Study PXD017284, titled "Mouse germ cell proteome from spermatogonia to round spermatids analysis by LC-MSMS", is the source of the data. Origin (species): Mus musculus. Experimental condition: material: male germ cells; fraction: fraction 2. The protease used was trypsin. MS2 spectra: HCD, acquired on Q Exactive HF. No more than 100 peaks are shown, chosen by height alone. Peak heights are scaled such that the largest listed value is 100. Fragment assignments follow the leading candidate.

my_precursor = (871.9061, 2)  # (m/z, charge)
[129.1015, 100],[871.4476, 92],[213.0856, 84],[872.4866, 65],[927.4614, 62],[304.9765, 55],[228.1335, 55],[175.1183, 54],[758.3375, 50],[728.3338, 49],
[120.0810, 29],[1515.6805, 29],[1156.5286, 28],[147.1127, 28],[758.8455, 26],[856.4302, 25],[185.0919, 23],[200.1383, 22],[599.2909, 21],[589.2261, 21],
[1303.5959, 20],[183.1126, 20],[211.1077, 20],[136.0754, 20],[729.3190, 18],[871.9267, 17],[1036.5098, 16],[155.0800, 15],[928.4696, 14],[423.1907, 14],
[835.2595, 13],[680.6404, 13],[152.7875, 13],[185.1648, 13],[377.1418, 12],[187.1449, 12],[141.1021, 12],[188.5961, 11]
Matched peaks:
175.1183 → y1
599.2909 → y4
728.3338 → y5
856.4302 → y6
927.4614 → y7
1156.5286 → y9
1303.5959 → y10
1515.6805 → y12
758.3375 → y12++
228.1335 → b2
211.1077 → b2-NH3
423.1907 → b4-NH3
200.1383 → a2
185.0919 → PD-CO internal
213.0856 → PD internal
377.1418 → DFN internal
589.2261 → PDFND internal
120.0810 → imm(F)
136.0754 → imm(Y)
758.8455 → y12++ M+1
928.4696 → y7 M+1
Interpretation: LNPDFNDAKENFYR (99%)
Modified residues: none
Precursor error: -4.8 ppm
Explained intensity: 57%
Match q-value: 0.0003
Species: Mus musculus
Precursor neutral mass: 1741.798 Da
Order not shown by the fragments: L1-N2, P3-D4, N6-D7, N11-Y13